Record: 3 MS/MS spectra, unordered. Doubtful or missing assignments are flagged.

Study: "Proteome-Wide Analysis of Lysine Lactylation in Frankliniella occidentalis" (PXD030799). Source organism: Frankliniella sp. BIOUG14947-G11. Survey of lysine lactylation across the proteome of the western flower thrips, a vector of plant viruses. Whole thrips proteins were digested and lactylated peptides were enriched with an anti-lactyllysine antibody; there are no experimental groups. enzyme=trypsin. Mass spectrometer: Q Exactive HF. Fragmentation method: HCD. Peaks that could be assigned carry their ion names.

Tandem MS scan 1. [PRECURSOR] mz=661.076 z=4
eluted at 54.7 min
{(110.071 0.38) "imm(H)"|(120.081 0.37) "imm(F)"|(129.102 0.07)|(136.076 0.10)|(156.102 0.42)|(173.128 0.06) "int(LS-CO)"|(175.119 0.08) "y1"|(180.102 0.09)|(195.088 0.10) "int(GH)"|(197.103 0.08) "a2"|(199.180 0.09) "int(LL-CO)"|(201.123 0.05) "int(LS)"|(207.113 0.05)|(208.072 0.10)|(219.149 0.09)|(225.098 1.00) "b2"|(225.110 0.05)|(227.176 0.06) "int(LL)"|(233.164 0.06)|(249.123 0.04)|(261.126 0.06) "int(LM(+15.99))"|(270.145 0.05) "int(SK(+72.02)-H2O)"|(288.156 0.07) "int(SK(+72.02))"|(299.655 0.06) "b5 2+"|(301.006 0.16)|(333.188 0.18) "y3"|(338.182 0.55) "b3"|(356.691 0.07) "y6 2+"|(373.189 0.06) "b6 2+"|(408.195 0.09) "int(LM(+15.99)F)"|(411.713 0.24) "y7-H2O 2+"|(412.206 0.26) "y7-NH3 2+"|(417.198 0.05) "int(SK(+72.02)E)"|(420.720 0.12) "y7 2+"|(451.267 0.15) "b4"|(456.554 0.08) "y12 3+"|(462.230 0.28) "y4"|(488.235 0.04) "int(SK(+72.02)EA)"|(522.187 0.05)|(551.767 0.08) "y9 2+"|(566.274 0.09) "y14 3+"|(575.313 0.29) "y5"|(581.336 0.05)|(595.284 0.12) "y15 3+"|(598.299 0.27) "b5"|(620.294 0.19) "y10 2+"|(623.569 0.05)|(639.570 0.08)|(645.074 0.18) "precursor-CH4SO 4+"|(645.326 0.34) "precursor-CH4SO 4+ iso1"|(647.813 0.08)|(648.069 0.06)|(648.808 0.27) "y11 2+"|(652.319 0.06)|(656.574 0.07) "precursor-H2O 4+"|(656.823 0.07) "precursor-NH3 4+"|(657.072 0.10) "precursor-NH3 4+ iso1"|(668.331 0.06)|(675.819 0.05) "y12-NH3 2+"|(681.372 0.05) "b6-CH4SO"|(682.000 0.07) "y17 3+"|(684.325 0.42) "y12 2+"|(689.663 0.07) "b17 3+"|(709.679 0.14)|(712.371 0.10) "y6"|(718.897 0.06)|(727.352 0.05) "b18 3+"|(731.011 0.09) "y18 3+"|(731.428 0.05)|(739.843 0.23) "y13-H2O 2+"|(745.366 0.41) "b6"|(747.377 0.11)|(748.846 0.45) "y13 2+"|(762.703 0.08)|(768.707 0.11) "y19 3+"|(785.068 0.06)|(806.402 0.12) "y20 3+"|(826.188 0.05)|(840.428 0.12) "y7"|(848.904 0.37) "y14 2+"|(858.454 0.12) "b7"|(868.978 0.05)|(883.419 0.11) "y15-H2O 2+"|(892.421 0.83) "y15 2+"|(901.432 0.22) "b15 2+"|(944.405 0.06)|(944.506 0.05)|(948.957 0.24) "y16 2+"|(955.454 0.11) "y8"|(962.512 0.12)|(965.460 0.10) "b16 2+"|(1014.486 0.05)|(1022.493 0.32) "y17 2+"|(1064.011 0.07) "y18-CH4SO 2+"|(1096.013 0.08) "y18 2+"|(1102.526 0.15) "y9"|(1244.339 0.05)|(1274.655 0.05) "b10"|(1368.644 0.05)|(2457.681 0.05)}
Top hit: SHLLM(+15.99)FLSK(+72.02)EAGHFDQHLESAR (0.90)
Bonds covered: 19 of 21
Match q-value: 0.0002
Protein match: Protein disulfide-isomerase (LOC113202737, A0A6J1RV84)
Neutral mass: 2640.275 Da

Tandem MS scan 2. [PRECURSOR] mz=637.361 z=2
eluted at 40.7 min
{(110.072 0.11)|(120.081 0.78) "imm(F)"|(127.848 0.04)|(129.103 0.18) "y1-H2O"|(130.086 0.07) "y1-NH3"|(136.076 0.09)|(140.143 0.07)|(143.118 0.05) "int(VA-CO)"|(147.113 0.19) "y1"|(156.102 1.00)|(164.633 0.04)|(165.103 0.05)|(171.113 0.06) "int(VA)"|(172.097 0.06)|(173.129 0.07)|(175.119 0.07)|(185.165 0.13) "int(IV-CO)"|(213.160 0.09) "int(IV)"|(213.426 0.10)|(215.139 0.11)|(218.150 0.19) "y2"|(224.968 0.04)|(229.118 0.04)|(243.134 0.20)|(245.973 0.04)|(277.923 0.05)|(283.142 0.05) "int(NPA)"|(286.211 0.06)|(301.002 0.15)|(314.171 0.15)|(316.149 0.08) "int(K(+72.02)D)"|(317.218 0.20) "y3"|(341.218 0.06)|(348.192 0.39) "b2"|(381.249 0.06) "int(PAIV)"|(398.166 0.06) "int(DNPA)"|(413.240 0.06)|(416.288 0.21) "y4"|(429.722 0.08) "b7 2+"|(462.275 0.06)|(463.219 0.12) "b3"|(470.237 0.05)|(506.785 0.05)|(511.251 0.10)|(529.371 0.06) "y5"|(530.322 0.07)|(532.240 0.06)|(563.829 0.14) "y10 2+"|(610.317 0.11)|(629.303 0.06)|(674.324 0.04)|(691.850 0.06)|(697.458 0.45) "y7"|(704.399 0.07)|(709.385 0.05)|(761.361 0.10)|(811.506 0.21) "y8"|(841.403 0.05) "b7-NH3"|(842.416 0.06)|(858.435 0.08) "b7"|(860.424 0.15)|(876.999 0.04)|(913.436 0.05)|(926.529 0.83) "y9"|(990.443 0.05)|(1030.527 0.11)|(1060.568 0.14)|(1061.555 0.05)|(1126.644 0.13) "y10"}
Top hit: FK(+72.02)DNPAIVVAK (0.90)
Bonds covered: 9 of 10
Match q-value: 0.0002
Protein match: Protein disulfide-isomerase (LOC113202737, A0A6J1RV84)
Neutral mass: 1272.707 Da

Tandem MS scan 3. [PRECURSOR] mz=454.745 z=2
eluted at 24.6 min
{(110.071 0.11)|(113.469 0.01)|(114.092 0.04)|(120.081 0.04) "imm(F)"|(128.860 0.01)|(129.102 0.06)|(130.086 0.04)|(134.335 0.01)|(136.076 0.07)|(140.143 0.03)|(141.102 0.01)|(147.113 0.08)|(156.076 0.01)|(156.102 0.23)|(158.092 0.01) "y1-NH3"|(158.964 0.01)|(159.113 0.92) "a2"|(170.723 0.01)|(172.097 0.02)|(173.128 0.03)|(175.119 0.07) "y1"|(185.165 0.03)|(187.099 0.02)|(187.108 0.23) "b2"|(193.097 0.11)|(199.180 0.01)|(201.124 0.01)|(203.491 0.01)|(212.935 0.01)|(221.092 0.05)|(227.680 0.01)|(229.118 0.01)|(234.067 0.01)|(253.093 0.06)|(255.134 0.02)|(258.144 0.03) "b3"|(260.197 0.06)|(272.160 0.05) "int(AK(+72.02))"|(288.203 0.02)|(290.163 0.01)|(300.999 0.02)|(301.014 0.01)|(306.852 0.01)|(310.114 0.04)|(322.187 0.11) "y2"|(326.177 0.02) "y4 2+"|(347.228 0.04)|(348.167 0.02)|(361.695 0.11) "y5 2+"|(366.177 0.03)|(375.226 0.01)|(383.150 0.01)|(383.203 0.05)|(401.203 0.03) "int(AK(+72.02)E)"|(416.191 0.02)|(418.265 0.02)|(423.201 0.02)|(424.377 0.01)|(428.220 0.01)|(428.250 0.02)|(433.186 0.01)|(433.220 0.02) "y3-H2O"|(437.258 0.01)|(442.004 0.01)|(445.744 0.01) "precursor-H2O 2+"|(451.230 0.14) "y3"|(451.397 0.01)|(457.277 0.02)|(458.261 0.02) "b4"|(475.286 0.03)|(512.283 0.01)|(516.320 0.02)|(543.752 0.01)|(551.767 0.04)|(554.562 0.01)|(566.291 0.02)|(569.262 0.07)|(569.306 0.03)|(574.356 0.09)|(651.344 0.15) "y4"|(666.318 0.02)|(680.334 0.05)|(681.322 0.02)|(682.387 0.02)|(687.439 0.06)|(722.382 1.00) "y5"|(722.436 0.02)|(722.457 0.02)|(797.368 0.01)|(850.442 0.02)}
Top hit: SVAK(+72.02)EFR (0.75); other (0.25)
Neutral mass: 907.475 Da